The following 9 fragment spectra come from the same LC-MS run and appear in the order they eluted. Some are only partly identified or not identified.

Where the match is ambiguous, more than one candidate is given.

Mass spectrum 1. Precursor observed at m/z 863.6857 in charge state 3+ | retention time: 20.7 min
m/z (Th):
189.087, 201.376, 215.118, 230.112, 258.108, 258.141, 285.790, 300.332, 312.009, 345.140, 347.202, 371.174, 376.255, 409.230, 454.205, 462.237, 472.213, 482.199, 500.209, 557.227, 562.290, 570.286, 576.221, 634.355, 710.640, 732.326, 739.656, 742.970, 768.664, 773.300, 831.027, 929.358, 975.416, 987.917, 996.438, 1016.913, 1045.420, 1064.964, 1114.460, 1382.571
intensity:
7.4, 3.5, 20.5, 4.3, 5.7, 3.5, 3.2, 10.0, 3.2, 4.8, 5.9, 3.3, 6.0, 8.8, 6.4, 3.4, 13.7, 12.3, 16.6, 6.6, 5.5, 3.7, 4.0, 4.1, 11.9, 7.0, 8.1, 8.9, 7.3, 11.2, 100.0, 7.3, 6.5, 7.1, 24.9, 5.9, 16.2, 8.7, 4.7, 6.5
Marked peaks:
  409.230 y(3)+ +PHR
  576.221 y(4)+ +S(ph)
  732.326 y(5)+ +R
  1016.913 y(16)++
  1045.420 y(17)++ +G
  189.087 b(2)+ +ST
  500.209 b(5)+ +SSH
  557.227 b(6)+ +G
  773.300 b(8)+ +TD
  929.358 b(17)++
  634.355 y(5)-H3PO4+
  996.438 y(17)-H3PO4++
  1064.964 y(18)-H3PO4++
  258.108 b(3)-H2O+
  345.140 b(4)-H2O+
  482.199 b(5)-H2O+
  472.213 a(5)+
  831.027 parent-H3PO4+++
Suggested sequence: STSSHGTDEMESSSYRDRS(ph)PHR - 0.65
Precursor neutral mass: 2588.035 Da

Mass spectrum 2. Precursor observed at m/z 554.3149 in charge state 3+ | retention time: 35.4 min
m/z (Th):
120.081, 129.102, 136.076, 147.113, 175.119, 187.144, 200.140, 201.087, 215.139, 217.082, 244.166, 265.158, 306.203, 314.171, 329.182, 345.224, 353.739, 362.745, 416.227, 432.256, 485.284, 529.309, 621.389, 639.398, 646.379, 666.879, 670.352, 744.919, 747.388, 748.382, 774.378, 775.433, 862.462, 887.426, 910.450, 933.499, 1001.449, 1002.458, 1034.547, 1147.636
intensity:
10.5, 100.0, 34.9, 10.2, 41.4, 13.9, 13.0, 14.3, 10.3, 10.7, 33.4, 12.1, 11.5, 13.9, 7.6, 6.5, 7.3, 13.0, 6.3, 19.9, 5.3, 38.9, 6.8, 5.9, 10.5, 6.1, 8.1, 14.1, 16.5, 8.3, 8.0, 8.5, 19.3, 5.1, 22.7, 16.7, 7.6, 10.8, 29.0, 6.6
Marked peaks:
  175.119 y(1)+ +R
  432.256 y(3)+ +KE
  775.433 y(6)+ +ETL
  862.462 y(7)+ +S
  933.499 y(8)+ +A
  1034.547 y(9)+ +T
  1147.636 y(10)+ +I
  200.140 b(2)+ +AK
  329.182 b(3)+ +E
  314.171 int EAL
Suggested sequence: AKEALITASETLKER isolated at M+1 - 0.99
Bond coverage: 9 of 14
Protein's organism: Mus musculus
Precursor neutral mass: 1659.923 Da (M+1 peak)
Stretches of unproven order: A1-K2, A4-L5, E10-L12, K13-E14

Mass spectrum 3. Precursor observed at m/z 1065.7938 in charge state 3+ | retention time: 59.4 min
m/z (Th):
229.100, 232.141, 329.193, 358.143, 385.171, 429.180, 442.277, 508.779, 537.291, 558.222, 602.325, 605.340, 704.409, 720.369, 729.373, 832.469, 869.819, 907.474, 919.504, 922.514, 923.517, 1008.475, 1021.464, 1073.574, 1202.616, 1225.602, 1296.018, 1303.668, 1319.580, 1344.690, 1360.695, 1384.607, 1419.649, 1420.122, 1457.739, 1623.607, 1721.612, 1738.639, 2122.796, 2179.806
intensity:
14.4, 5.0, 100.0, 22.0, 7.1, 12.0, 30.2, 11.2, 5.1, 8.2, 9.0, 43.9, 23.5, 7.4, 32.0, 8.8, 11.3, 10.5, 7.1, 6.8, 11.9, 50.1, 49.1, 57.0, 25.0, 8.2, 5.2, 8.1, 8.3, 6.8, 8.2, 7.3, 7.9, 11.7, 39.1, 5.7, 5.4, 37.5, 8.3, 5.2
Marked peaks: nothing assigned
Suggested sequence: no peptide assigned
Precursor neutral mass: 3194.360 Da

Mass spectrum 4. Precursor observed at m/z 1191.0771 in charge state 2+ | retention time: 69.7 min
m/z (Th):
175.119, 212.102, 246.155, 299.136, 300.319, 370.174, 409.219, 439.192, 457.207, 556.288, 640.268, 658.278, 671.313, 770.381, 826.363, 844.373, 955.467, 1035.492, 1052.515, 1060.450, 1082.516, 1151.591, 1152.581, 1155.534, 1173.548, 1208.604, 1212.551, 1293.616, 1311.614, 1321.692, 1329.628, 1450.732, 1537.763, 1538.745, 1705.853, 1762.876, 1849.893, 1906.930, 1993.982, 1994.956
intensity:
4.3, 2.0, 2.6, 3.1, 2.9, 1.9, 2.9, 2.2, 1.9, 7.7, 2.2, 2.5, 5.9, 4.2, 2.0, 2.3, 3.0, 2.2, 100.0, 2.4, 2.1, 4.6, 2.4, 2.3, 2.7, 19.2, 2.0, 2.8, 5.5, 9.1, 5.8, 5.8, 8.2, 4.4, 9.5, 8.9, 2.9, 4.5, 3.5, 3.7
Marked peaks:
  175.119 y(1)+ +R
  246.155 y(2)+ +A
  409.219 y(3)+ +Y
  556.288 y(4)+ +F
  671.313 y(5)+ +D
  770.381 y(6)+ +V
  955.467 y(8)+ +GQ
  1052.515 y(9)+ +P
  1151.591 y(10)+ +V
  1208.604 y(11)+ +G
  1321.692 y(12)+ +L
  1450.732 y(13)+ +E
  1537.763 y(14)+ +S
  1705.853 y(16)+ +PA
  1762.876 y(17)+ +G
  1849.893 y(18)+ +S
  1906.930 y(19)+ +G
  1993.982 y(20)+ +S
  844.373 b(11)+
  1060.450 b(13)+ +SE
  1173.548 b(14)+ +L
  1329.628 b(16)+ +GV
  1035.492 y(9)-NH3+
  212.102 b(3)-H2O+
  299.136 b(4)-H2O+
  370.174 b(5)-H2O+
  457.207 b(6)-H2O+
  658.278 b(9)-H2O+
  826.363 b(11)-H2O+
  1212.551 b(15)-H2O+
  1311.614 b(16)-H2O+
Suggested sequence: ASASASGSGPASELGVPGQVDFYAR - 0.99
Bond coverage: 18 of 24
Protein's organism: Mus musculus
Precursor neutral mass: 2380.140 Da
Stretches of unproven order: A1-A5, P10-A11, G18-Q19

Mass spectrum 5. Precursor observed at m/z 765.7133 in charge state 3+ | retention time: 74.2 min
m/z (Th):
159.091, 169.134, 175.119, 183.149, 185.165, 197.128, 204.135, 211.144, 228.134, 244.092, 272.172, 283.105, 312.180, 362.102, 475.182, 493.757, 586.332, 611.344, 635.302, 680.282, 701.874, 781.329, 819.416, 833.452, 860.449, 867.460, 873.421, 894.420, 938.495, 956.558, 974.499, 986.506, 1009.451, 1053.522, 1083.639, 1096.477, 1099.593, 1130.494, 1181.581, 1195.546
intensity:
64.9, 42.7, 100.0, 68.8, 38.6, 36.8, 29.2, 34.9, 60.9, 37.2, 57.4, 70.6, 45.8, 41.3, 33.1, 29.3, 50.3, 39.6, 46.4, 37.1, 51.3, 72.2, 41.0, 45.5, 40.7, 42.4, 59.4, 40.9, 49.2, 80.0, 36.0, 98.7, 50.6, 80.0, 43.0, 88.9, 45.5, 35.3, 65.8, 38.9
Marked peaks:
  175.119 y(1)+ +R
  680.282 y(5)+
  781.329 y(6)+ +T
  894.420 y(7)+ +L
  1009.451 y(8)+ +D
  1096.477 y(9)+ +S
  1195.546 y(10)+ +V
  873.421 b(8)+
  986.506 b(9)+ +I
  493.757 b(9)++
  1099.593 b(10)+ +I
  159.091 imm. W
Suggested sequence: SWRSPTTGIIVSDLTMEMNR isolated at M+1 - 0.90
Bond coverage: 9 of 19
Protein's organism: Mus musculus
Precursor neutral mass: 2294.118 Da (M+1 peak)
Stretches of unproven order: S1-G8, M16-N19

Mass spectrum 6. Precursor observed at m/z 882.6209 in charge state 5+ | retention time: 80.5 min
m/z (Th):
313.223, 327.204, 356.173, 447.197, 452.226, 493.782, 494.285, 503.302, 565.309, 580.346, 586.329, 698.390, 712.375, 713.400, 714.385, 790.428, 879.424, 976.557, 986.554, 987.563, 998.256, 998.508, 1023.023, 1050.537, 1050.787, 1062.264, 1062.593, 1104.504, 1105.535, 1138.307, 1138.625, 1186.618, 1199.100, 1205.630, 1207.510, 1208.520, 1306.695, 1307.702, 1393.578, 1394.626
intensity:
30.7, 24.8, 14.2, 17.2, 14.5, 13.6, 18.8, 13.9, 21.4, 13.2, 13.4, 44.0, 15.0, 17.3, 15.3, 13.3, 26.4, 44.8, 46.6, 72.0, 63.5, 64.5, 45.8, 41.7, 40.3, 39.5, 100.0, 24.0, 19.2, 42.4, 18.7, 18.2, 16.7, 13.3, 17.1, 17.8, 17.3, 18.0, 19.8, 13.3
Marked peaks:
  452.226 y(3)+ +NYR
  565.309 y(4)+ +I
  712.375 y(5)+ +F
  1104.504 y(8)+ +YDN
  1207.510 y(9)+ +C
  1393.578 y(10)+ +W
  356.173 b(3)+ +FAH
  447.197 b(8)++
  1208.520 y(9)+ isotope
Suggested sequence: FAHIDGDHLTLLNVYHAFKQNHESVQWCYDNFINYR isolated at M+1 - 0.50
Precursor neutral mass: 4408.068 Da (M+1 peak)

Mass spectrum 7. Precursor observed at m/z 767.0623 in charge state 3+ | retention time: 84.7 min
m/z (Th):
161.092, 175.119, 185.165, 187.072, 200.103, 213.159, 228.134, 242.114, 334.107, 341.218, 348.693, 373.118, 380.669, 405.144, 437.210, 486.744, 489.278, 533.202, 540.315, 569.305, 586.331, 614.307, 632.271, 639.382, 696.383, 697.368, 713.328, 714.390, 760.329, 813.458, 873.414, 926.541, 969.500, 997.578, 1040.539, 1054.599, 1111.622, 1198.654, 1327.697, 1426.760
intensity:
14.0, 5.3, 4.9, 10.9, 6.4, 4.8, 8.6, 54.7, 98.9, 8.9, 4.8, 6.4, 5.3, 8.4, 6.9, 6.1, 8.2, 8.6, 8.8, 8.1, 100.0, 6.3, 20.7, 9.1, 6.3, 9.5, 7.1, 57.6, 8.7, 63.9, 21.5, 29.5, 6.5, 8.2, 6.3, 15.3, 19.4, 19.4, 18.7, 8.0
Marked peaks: nothing assigned
Suggested sequence: unassigned
Precursor neutral mass: 2298.165 Da

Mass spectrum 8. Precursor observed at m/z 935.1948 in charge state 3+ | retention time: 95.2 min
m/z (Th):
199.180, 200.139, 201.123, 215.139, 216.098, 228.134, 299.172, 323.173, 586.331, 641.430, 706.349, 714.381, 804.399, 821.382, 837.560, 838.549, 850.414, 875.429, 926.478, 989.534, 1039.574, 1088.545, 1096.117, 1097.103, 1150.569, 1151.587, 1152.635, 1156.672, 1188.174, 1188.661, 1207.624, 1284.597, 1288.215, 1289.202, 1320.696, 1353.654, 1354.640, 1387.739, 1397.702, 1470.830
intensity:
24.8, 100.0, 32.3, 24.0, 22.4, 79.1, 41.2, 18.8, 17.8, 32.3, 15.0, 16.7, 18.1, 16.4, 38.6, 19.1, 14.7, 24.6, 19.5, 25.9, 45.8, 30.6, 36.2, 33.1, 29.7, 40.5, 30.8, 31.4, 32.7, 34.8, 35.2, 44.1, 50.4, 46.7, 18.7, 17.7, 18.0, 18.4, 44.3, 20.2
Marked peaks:
  1039.574 y(18)++
  1096.117 y(19)++ +L
  1188.174 y(21)++ +AL
  1288.215 y(23)++ +AE
  228.134 b(2)+ +NL
  299.172 b(3)+ +A
  989.534 b(9)+
  200.139 a(2)+
Suggested sequence: NLAEALLTYETLDAKEIQIVLEGKK isolated at M+1 - 0.90
Bond coverage: 6 of 24
Protein's organism: Mus musculus
Precursor neutral mass: 2802.563 Da (M+1 peak)
Stretches of unproven order: N1-L2, A5-L6, T8-Y9, E10-K25

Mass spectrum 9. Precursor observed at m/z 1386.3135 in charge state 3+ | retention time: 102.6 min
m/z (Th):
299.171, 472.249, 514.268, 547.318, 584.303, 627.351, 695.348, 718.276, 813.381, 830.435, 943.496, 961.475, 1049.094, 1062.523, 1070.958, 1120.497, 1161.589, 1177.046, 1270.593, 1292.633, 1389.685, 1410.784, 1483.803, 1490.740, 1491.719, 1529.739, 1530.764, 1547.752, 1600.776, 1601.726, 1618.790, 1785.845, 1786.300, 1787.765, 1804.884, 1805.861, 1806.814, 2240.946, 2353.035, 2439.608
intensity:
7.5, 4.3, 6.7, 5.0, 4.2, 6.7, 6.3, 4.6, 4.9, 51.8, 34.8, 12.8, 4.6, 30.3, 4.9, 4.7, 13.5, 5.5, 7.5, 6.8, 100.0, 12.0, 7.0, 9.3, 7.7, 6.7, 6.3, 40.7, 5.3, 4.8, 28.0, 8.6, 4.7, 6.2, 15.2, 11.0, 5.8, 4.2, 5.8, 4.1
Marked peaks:
  547.318 y(5)+
  830.435 y(8)+ +PGE
  961.475 y(9)+ +M
  1062.523 y(10)+ +T
  1161.589 y(11)+ +V
  1292.633 y(12)+ +M
  1389.685 y(13)+ +P
  695.348 y(13)++
  1490.740 y(14)+ +T
  1547.752 y(15)+ +G
  1618.790 y(16)+ +A
  1804.884 y(17)+ +W
  299.171 b(3)+ +GQL
  584.303 b(6)+ +ADV
  1070.958 b(21)++
  1120.497 b(22)++ +V
  1529.739 y(15)-H2O+
  1600.776 y(16)-H2O+
  1601.726 b(16)-H2O+
  514.268 int DVLW
Suggested sequence: GQLADVCLD(-h2o)TPLCNGHTTGM(ox)DVLWAGTPMVTMPGETLASR - 0.10; else GQLADVCLDTPLCNGHTTGM(ox)D(-h2o)VLWAGTPMVTMPGETLASR - 0.05; else GQLADVCLDT(-h2o)PLCNGHTTGM(ox)DVLWAGTPMVTMPGETLASR - 0.05; else GQLADVCLDTPLCNGHT(-h2o)TGM(ox)DVLWAGTPMVTMPGETLASR - 0.05
Precursor neutral mass: 4155.919 Da

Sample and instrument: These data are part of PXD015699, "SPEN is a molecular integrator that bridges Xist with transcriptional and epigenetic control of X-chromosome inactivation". Source species: Mus musculus. The study asks how the Xist-binding protein SPEN mediates gene silencing during X-chromosome loss of activity in mouse embryos and embryonic stem cells. Proteomics after GFP-trap pull-down from nuclear extracts was used to identify protein partners of SPEN's SPOC domain. Nuclear extracts from 50 million cells, sonication and Benzonase digestion, overnight GFP-trap magnetic agarose immunoprecipitation, five washes. Protein digestion was performed with trypsin. These are HCD spectra acquired on Q Exactive HF-X.